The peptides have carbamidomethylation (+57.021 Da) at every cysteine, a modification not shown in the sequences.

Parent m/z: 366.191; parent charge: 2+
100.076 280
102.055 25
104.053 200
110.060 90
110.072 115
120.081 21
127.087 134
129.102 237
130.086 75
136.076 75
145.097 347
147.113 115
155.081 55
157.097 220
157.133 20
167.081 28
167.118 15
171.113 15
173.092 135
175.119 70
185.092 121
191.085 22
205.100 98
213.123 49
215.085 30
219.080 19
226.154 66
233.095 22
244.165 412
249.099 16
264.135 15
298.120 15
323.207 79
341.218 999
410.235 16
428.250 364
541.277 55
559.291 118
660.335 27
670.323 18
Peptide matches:
1) ATMSPPK (almost certain, 99%)
PTMs: none
Elemental formula: C31H54N8O10S
Theoretical neutral mass: 730.3684 Da
Share of listed intensity explained: 80%
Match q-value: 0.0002
Protein match: Large ribosomal subunit protein uL1 (crp-74, Q7RZS0)
Residues: 208-214
Species: Neurospora crassa
Observed mass: 730.367 Da
What each peak is: y3 = 341.22, y2 = 244.17, y4 = 428.25, a2 = 145.10, y1-H2O = 129.10, SP-CO internal = 157.10, imm. M = 104.05, b2 = 173.09, SP internal = 185.09, y5 = 559.29, y1 = 147.11, TM-CO internal = 205.10, y3-H2O = 323.21, y1-NH3 = 130.09, y2-H2O = 226.15, b2-H2O = 155.08, y5-H2O = 541.28, TM-H2O internal = 215.09, SP-H2O internal = 167.08, y6 = 660.34, TM internal = 233.10, MS-CO internal = 191.09, MS internal = 219.08, y4-H2O = 410.24

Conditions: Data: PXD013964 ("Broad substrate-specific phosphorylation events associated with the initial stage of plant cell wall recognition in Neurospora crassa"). Sample organism: Neurospora crassa. The peptides come from proteins digested with trypsin. For these measurements the instrument was Q Exactive.